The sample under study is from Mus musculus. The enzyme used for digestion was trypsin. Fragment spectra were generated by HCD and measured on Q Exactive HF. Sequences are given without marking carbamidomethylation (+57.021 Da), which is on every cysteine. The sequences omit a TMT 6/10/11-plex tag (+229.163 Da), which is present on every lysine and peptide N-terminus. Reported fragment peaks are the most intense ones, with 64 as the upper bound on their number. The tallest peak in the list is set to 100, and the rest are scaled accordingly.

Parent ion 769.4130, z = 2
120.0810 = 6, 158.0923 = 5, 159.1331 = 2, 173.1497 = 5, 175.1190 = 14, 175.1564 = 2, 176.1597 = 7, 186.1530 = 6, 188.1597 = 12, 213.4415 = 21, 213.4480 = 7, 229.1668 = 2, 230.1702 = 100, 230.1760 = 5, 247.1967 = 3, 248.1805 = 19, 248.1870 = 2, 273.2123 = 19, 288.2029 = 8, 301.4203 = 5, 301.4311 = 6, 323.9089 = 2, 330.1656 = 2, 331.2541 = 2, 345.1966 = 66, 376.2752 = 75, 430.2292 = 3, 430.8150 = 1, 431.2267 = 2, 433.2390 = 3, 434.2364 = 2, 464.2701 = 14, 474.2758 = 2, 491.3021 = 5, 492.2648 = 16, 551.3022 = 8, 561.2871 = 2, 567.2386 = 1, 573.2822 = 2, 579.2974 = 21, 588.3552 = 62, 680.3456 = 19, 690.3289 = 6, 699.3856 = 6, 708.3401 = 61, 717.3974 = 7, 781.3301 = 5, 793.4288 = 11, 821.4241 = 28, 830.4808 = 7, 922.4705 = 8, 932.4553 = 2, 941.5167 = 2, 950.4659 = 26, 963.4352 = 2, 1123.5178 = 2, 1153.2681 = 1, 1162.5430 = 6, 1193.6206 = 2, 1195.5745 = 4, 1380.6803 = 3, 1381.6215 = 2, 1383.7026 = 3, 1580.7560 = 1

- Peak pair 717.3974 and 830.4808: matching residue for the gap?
  Peak-to-peak difference 113.0834; matches leucine or isoleucine (L/I), residue mass 113.0841.

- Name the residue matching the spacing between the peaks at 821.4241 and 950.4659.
  gap=129.0418; residue=glutamate (E); residue mass=129.0426

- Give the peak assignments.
  376.28,y1 +K
491.30,y2 +D
588.36,y3 +P
717.40,y4 +E
830.48,y5 +L
1193.62,y8 +FSE
345.20,b1 +D
492.26,b2 +F
579.30,b3 +S
708.34,b4 +E
821.42,b5 +L
950.47,b6 +E
1162.54,b8 +PD
474.28,y2-NH3
699.39,y4-H2O
941.52,y6-H2O
561.29,b3-H2O
690.33,b4-H2O
932.46,b6-H2O
464.27,a2
551.30,a3
680.35,a4
793.43,a5
922.47,a6
330.17,int(SEL)
120.08,Imm-F
230.17,intact tag

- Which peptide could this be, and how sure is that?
  * DFSELEPDK 99%